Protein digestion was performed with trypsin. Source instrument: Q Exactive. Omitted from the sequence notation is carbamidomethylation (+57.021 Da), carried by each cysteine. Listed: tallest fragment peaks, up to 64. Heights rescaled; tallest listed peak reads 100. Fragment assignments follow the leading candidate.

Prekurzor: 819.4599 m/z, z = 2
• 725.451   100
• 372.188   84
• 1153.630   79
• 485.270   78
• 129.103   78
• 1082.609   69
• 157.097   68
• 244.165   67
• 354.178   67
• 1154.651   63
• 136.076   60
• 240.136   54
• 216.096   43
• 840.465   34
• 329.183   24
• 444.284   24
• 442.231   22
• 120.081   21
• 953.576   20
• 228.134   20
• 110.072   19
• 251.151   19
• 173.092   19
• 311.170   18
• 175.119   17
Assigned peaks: 725.451 y7; 372.188 b3; 1153.630 y11; 485.270 b4; 129.103 a1; 1082.609 y10; 157.097 b1; 244.165 y2; 354.178 b3-H2O; 240.136 b2-H2O; 216.096 int TN; 329.183 int TNL; 444.284 y4; 953.576 y9; 228.134 int NL; 311.170 int TNL-H2O
Match: [+43.0058]-LTNLAEIDPLASLPK
ID confidence: good
Modifications: carbamylation on the N-terminus | Formula: C73H124N18O24 | Mass error: +1.0 ppm | Matched intensity: 77% | Order not shown by the fragments: T2-N3, I7-D8, P9-A11, S12-L13, P14-K15